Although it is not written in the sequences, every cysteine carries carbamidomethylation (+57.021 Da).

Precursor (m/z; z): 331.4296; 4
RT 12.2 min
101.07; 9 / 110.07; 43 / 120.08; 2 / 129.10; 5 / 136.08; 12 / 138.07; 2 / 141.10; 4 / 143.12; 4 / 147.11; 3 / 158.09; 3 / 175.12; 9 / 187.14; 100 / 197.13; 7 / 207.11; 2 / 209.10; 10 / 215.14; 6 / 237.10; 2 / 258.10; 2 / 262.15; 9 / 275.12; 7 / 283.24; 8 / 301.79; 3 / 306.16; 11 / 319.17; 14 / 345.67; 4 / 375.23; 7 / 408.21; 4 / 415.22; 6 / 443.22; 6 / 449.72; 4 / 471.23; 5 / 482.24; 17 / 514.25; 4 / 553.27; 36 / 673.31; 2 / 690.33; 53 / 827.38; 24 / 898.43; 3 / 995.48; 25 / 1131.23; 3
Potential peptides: {"LTIPAHHAYGSR": "confident, 99%"}
Formula: C59H91N19O16
Precursor mass error: +0.1 ppm
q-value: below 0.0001
Protein match: FK506-binding protein (SMACR_02962, A0A8S9A086)
Organism: Sordaria macrospora
Observed mass: 1321.689 Da
Residues the ladder does not order: L1-T2
Peak assignments:
m/z 110.07: immonium H
m/z 136.08: immonium Y
m/z 158.09: y1-17
m/z 175.12: y1
m/z 187.14: a2
m/z 197.13: b2-18
m/z 209.10: internal-AH
m/z 215.14: b2
m/z 262.15: y2
m/z 275.12: internal-HH
m/z 306.16: internal-PAH
m/z 319.17: y3
m/z 345.67: y6^2
m/z 449.72: y8^2
m/z 482.24: y4
m/z 514.25: internal-PAHHA
m/z 553.27: y5
m/z 673.31: y6-17
m/z 690.33: y6
m/z 827.38: y7
m/z 898.43: y8
m/z 995.48: y9

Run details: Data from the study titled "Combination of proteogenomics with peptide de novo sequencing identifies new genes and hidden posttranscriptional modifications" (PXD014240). The sample material stems from Sordaria macrospora. Digestion of the proteins employed trypsin.